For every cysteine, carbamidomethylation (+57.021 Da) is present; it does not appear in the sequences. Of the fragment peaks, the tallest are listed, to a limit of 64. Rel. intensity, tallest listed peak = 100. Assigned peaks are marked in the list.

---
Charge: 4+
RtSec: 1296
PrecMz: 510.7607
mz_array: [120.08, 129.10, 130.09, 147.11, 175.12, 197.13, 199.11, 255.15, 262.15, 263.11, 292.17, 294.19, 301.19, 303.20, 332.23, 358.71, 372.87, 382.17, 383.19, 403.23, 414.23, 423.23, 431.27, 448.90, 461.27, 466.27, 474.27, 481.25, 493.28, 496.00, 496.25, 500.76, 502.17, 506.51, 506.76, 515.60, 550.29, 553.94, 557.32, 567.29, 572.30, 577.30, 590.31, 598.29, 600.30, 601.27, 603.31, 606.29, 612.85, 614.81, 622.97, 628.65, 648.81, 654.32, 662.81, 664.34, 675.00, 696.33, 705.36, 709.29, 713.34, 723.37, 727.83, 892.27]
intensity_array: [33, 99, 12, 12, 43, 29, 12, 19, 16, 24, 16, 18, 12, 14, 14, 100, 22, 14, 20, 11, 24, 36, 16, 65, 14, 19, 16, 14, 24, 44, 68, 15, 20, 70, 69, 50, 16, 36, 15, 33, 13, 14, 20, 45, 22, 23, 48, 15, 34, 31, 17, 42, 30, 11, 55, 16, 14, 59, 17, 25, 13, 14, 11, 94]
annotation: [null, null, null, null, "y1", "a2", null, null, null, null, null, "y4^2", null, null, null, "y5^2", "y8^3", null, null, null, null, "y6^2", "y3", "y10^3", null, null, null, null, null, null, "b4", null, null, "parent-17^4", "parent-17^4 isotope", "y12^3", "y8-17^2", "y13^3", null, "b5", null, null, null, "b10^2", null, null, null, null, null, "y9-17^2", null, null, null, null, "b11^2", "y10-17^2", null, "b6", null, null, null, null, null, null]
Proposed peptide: [-17.0265]-QLRDAEVERDEERKQR
How sure: almost certain, 99%
Competing matches: none found
Mods: cyclisation to pyroglutamate on the N-terminus | Chemical formula: C82H138N30O31 | Precursor mass error: -0.4 ppm | Species: Homo sapiens | Measured neutral mass: 2039.014 Da

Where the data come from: Derived from Homo sapiens. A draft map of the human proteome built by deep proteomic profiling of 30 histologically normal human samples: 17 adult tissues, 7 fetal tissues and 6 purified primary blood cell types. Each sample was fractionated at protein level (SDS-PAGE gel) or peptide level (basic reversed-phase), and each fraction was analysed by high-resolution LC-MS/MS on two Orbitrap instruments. The sample: clinical group: histologically normal; time: fetal; material: gut; extract: basic reversed-phase peptide fractionation; method: basic reversed-phase fractionation, LTQ Orbitrap Elite; fraction: 06. Digested with trypsin. The fragmentation method was HCD.